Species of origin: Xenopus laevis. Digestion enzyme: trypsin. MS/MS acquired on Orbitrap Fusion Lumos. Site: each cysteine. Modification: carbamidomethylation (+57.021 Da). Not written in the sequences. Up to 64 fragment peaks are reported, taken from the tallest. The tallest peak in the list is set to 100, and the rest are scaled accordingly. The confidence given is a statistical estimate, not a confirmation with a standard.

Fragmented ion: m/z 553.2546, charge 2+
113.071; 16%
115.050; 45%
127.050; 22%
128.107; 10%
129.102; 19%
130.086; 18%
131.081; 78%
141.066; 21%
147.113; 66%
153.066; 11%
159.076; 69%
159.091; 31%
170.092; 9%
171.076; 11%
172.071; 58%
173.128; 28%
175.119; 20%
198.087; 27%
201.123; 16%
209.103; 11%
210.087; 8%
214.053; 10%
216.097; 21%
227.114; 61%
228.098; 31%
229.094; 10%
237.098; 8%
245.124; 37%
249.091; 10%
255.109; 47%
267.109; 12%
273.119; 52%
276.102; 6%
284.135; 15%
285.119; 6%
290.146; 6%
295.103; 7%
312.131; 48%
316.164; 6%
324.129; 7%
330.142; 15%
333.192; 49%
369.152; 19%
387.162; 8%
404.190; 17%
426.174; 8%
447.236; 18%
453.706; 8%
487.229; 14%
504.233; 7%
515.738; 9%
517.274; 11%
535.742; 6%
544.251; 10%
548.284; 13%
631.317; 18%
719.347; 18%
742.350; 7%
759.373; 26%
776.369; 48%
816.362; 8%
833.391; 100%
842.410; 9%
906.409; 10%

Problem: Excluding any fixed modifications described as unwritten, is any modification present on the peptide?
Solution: No modifications to list.

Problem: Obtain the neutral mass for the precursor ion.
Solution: 1104.495 Da, which is the difference m/z − 1.00728 multiplied by 2.

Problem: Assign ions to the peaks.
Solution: b2 = 115.050, y1-H2O = 129.102, y1-NH3 = 130.086, internal-GT-CO = 131.081, internal-GT-H2O = 141.066, y1 = 147.113, internal-GT = 159.076, Imm-W = 159.091, b3 = 172.071, internal-NT-H2O = 198.087, internal-NT = 216.097, internal-GGN = 229.094, a4 = 245.124, b4-H2O = 255.109, b4 = 273.119, b5-H2O = 312.131, y2-NH3 = 316.164, b5 = 330.142, y2 = 333.192, b6-H2O = 369.152, b6 = 387.162, b7-H2O = 426.174, y3 = 447.236, y10-H2O++ = 487.229, y11-H2O++ = 515.738, precursor-H2O++ = 544.251, y4 = 548.284, y6 = 719.347, y7 = 776.369, y8-NH3 = 816.362, y8 = 833.391

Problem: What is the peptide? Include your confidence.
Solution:
#1 GGGTGGGNTNWK (prob. 99%)
Likely also present: VTM[Oxidation]QNLNDR (2+, m/z 553.77): y1 = 175.119, b2 = 201.123, y2 = 290.146, y3 = 404.190, y4 = 517.274, y5 = 631.317, y6 = 759.373, y7 = 906.409